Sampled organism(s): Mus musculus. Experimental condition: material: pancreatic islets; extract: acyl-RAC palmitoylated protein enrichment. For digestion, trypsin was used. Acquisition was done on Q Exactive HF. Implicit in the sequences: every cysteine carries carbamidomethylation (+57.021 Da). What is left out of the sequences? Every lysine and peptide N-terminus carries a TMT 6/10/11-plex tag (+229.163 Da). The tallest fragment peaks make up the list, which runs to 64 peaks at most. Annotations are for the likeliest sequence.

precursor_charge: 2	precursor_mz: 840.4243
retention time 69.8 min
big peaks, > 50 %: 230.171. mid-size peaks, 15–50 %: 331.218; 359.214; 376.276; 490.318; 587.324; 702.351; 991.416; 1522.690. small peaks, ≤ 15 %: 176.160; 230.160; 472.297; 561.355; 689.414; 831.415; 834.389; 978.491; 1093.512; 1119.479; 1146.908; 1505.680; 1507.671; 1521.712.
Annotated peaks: 376.276 y1 | 490.318 y2 | 561.355 y3 | 689.414 y4 | 978.491 y6 | 1093.512 y7 | 359.214 b1 | 472.297 b2 | 587.324 b3 | 702.351 b4 | 991.416 b6 | 1119.479 b7 | 331.218 a1 | 831.415 precursor-18(2+) | 230.171 whole tag
Top candidate: ELDDCEQANK
ID confidence: very high
Elemental formula: C63[13C]8H116N16[15N]2O26S
Monoisotopic mass: 1678.8238 Da
Precursor mass error: +6.1 ppm
Intensity explained: 84%
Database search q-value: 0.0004
Neutral mass: 1678.834 Da